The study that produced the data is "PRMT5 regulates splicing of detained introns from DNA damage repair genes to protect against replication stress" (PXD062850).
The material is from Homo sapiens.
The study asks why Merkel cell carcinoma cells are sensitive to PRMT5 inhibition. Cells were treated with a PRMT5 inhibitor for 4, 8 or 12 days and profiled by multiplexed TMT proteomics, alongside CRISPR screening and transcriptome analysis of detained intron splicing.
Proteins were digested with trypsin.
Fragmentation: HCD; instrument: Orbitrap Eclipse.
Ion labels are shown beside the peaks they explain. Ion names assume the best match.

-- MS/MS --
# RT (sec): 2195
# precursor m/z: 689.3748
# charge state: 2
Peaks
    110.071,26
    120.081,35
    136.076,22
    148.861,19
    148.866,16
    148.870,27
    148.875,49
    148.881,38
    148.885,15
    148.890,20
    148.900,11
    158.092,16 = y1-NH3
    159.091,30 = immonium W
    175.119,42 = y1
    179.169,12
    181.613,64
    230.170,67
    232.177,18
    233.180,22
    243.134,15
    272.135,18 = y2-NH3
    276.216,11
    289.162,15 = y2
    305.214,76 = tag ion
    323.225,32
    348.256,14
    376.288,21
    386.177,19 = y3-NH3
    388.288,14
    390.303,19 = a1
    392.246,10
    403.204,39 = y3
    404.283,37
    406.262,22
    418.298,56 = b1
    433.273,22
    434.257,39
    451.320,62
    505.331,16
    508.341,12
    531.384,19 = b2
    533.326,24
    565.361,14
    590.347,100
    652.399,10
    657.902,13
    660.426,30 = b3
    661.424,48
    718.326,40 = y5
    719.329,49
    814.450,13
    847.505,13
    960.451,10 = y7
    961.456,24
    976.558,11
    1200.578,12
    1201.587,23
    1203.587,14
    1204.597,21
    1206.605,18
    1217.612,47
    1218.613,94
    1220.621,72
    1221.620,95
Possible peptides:
1) (+304.21)-LLEWENNR	80%
2) (+304.21)-LIEWENNR	20%